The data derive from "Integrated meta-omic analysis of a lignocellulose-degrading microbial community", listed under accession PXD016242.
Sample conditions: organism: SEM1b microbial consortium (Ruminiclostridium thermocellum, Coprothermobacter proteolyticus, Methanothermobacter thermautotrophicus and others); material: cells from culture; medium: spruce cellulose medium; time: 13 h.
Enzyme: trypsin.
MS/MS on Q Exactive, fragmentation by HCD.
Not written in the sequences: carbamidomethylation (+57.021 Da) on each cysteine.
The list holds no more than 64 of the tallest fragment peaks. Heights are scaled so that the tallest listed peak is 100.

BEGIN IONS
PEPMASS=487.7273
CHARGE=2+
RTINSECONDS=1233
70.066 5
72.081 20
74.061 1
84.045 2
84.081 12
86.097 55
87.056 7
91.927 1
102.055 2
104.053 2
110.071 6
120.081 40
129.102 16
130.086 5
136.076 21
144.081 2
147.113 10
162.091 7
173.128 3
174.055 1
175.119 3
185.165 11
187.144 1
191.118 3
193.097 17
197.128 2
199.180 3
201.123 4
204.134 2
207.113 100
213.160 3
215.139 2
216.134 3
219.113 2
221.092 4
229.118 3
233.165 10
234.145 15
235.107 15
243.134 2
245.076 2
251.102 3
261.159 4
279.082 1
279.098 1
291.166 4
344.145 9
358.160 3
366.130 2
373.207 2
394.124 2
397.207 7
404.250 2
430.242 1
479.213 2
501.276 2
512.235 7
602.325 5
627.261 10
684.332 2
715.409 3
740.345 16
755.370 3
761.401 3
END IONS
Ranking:
#1 SFLDDYSK 99%
Formula: C44H63N9O16
Calculated monoisotopic mass: 973.4393 Da
Precursor mass error: +0.8 ppm
Species: Coprothermobacter proteolyticus
Measured neutral mass: 973.440 Da
Residues the ladder does not order: S1-F2
Assignments: 84.081 = immonium K-NH3, 86.097 = immonium L/I, 120.081 = immonium F, 129.102 = y1-H2O, 130.086 = y1-NH3, 136.076 = immonium Y, 147.113 = y1, 201.123 = internal-LD-CO, 207.113 = a2, 216.134 = y2-H2O, 229.118 = internal-LD, 233.165 = internal-FL-CO, 234.145 = y2, 235.107 = b2, 251.102 = internal-YS, 261.159 = internal-FL, 279.098 = internal-DY, 344.145 = internal-LDD, 366.130 = internal-DYS, 394.124 = internal-DDY, 397.207 = y3, 479.213 = parent-NH3²⁺, 512.235 = y4, 627.261 = y5, 740.345 = y6